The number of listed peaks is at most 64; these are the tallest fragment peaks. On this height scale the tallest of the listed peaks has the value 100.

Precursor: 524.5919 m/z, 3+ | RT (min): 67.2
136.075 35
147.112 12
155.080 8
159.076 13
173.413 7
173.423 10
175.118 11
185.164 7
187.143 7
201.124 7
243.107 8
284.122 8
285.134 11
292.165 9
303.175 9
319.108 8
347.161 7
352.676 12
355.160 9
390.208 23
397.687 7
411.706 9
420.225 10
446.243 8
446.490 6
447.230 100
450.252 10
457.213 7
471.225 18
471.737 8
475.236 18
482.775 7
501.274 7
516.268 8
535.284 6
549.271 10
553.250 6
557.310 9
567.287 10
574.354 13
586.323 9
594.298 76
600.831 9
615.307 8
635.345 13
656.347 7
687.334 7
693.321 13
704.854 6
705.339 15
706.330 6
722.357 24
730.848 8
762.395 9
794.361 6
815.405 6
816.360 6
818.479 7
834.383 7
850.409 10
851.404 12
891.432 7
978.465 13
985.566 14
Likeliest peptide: YKQFGPEQFGGASR (99%)
Calculated monoisotopic mass: 1570.7528 Da | Error: +0.7 ppm | Share of listed intensity explained: 49% | Backbone bonds with an ion: 10 of 13 | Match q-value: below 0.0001 | Protein match: Orotidine 5'-phosphate decarboxylase (pyrF, A0ABV1D4L8) | Position in protein: 278-291 | Taxon: Enterocloster hominis | Measured neutral mass: 1570.754 Da | Order not fixed by the main ion series: G5-P6, G11-S13
Assigned peaks:
136.075 35 imm(Y)
147.112 12 unassigned
155.080 8 int. GP
159.076 13 int. AS
173.413 7 unassigned
173.423 10 unassigned
175.118 11 y1
185.164 7 unassigned
187.143 7 unassigned
201.124 7 unassigned
243.107 8 unassigned
284.122 8 int. GPE
285.134 11 unassigned
292.165 9 b2
303.175 9 unassigned
319.108 8 unassigned
347.161 7 unassigned
352.676 12 b6-NH3(2+)
355.160 9 int. PEQ
390.208 23 y4
397.687 7 unassigned
411.706 9 unassigned
420.225 10 b3
446.243 8 unassigned
446.490 6 unassigned
447.230 100 y5
450.252 10 unassigned
457.213 7 unassigned
471.225 18 unassigned
471.737 8 unassigned
475.236 18 unassigned
482.775 7 unassigned
501.274 7 unassigned
516.268 8 unassigned
535.284 6 unassigned
549.271 10 unassigned
553.250 6 unassigned
557.310 9 unassigned
567.287 10 b4
574.354 13 unassigned
586.323 9 unassigned
594.298 76 y6
600.831 9 unassigned
615.307 8 unassigned
635.345 13 unassigned
656.347 7 unassigned
687.334 7 unassigned
693.321 13 unassigned
704.854 6 y13(2+)
705.339 15 unassigned
706.330 6 unassigned
722.357 24 y7
730.848 8 unassigned
762.395 9 unassigned
794.361 6 unassigned
815.405 6 unassigned
816.360 6 unassigned
818.479 7 unassigned
834.383 7 unassigned
850.409 10 b7
851.404 12 y8
891.432 7 unassigned
978.465 13 b8
985.566 14 unassigned

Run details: Proteolysis was carried out with trypsin. The spectra were recorded on Orbitrap Fusion.